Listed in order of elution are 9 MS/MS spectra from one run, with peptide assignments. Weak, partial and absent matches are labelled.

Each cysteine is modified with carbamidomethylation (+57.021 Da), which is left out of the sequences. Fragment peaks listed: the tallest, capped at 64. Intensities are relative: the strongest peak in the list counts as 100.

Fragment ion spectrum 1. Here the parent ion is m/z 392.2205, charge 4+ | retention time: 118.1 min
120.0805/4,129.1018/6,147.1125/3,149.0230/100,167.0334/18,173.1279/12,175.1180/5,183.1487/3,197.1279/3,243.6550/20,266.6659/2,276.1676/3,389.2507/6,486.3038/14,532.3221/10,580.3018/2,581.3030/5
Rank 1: KRYDALQASPLFR selected as M+1 [low, 55%]; alternatively something else [low, 45%]
Peak identities: immonium F (120.0805), y1 (175.1180), y4++ (266.6659), y4 (532.3221)

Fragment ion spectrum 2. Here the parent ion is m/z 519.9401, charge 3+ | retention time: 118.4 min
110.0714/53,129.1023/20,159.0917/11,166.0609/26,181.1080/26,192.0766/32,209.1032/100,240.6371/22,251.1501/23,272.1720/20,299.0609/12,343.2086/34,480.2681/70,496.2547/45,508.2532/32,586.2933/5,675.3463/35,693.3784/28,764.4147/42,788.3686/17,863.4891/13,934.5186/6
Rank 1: AHGDDKAVANVHAPR [high, 90%]
Modified residues: none | Chemical formula: C65H104N24O21 | Calculated mass: 1556.7808 Da | From protein: Large ribosomal subunit protein bL25 (rplY, Q88PX7) | Cleavage: one end was not made by the enzyme
Peak identities: immonium H (110.0714), a2 (181.1080), b2 (209.1032), y4++ (240.6371), y2 (272.1720), y3 (343.2086), y4 (480.2681), y14+++ (496.2547), y13++ (675.3463), y6 (693.3784), y7 (764.4147), y8 (863.4891), y9 (934.5186)

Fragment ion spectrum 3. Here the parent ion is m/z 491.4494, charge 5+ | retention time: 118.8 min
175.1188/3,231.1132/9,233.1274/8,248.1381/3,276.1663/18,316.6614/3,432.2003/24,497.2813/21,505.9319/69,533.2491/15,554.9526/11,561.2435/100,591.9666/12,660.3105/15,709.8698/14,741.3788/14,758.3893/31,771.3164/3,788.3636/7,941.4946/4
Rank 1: SRGMEVQFPYDKASIGHEGTLK selected as M+3 [high, 90%]
Modified residues: none | Chemical formula: C107H168N30O34S | Calculated mass: 2449.2060 Da | From protein: Leucine--tRNA ligase (leuS, Q88DN1)
Peak identities: b4 (432.2003), y14+++ (505.9319), a5 (533.2491), y15+++ (554.9526), b5 (561.2435), b6 (660.3105), y13++ (709.8698), y7 (741.3788), y14++ (758.3893), b7 (788.3636), y9 (941.4946)

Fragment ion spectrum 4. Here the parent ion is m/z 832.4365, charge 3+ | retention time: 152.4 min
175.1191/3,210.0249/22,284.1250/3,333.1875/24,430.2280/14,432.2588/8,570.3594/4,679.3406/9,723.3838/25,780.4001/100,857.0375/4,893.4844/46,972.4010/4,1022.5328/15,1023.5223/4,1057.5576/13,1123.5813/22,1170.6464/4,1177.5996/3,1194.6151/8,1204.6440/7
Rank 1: KQSIISNQSALEATEIGYQVGTR selected as M+2 [very high, 99%]
Modified residues: none | Chemical formula: C106H177N31O38 | Calculated mass: 2492.2871 Da | From protein: Outer membrane efflux protein (PP_4923, Q88DA4)
Peak identities: y1 (175.1191), y3 (333.1875), y4 (432.2588), b5 (570.3594), y6 (723.3838), y7 (780.4001), y8 (893.4844), y9 (1022.5328), b10 (1057.5576), y10 (1123.5813), b11 (1170.6464), y11-NH3 (1177.5996), y11 (1194.6151)

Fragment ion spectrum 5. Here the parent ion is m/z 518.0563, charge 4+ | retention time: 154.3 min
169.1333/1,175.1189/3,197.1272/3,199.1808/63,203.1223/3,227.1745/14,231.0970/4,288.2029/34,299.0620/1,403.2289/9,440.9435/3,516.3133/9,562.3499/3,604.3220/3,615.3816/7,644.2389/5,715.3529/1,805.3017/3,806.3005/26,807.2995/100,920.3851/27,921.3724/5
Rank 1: LLTELQKEKVDGVVIDLR selected as M+1 [high, 90%]
Modified residues: none | Chemical formula: C92H162N24O29 | Calculated mass: 2067.1940 Da | From protein: Tail-specific protease prc (prc, Q88M55)
Peak identities: y1 (175.1189), a2 (199.1808), b2 (227.1745), internal-TE (231.0970), y2 (288.2029), y3 (403.2289), y4 (516.3133), y5 (615.3816)

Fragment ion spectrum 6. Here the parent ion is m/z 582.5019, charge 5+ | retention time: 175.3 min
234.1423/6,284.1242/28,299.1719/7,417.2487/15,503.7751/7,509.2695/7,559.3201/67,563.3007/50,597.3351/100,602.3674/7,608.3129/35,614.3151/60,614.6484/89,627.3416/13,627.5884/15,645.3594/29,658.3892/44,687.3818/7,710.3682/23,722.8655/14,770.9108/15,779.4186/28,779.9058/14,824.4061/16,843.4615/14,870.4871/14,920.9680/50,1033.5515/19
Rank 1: EIIKHSDSFHLHLPADIENFSELSK selected as M+2 [high, 90%]
Modified residues: none | Chemical formula: C131H200N34O41 | Calculated mass: 2905.4610 Da | From protein: Succinylglutamate desuccinylase (astE, Q88EI7)
Peak identities: y2 (234.1423), internal-PAD (284.1242), y5 (563.3007), b16+++ (614.3151), b16+++ M+1 (614.6484), y6 (710.3682), b12++ (722.8655), b13++ (779.4186), y7 (824.4061), b16++ (920.9680)

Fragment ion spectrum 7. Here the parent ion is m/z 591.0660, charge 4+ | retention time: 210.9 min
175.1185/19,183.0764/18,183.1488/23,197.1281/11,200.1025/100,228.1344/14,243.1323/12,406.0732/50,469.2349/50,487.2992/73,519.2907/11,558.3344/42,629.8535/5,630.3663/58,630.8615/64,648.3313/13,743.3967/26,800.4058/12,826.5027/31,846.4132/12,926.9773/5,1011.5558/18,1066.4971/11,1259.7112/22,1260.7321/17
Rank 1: GREFLENYGVAIADGPLAGLAAR selected as M+1 [high, 90%]
Modified residues: none | Chemical formula: C105H166N30O32 | Calculated mass: 2359.2284 Da | From protein: Thiol peroxidase (tpx, Q88GY0)
Peak identities: y1 (175.1185), internal-GVA (228.1344), y5 (487.2992), y6 (558.3344), b7 (846.4132), y11 (1011.5558), b9 (1066.4971)

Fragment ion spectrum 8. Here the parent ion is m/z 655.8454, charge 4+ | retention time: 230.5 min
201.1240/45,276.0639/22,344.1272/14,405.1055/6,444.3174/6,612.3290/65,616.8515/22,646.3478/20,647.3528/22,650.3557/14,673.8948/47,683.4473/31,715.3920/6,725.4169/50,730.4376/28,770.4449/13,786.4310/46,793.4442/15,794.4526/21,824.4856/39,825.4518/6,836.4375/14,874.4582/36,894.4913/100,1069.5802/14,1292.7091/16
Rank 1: AAQEVLLVVCDEPTSITDAYALIK selected as M+1 [high, 90%]
Modified residues: only the fixed ones | Chemical formula: C116H191N27O39S | Calculated mass: 2618.3513 Da | From protein: Flagellar synthesis regulator, putative ATPase (PP_4342, Q88EW0)
Peak identities: internal-SI (201.1240), internal-CD (276.0639), internal-CDE (405.1055), y4 (444.3174), b6 (612.3290), b7 (725.4169), y7 (793.4442), y7 M+1 (794.4526), b8 (824.4856), y8 (894.4913), y12 (1292.7091)

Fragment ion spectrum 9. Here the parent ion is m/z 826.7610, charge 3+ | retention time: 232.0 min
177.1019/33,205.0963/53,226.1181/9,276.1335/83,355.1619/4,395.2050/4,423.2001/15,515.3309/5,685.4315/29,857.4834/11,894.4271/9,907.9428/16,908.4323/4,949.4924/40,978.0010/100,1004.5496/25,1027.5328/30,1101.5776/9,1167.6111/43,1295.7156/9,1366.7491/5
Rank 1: GFAFVGPAFTDAKYFGDGIGIAVR selected as M+2 [very high, 99%]
Modified residues: none | Chemical formula: C118H170N28O31 | Calculated mass: 2475.2587 Da | From protein: Lysine / arginine / ornithine ABC transporter-periplasmic binding protein (argT, Q88EH7)
Peak identities: a2 (177.1019), b2 (205.0963), internal-GPA (226.1181), b3 (276.1335), a4 (395.2050), b4 (423.2001), y5 (515.3309), y7 (685.4315), y9 (857.4834), y18++ (949.4924), y19++ (978.0010), y10 (1004.5496), y20++ (1027.5328), y11 (1167.6111), y12 (1295.7156), y13 (1366.7491)

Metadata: The analysed material came from Pseudomonas putida KT2440. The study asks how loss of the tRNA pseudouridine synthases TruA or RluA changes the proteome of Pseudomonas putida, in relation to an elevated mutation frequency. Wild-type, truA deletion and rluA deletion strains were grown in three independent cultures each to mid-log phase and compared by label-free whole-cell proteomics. Recorded for this sample: strain: PaW85 (KT2440 isogenic); material: whole cells; genotype: truA deletion; medium: M9 glucose + casamino acids; time: mid-log phase. Digestion protease: trypsin. Instrument of acquisition: LTQ Orbitrap XL.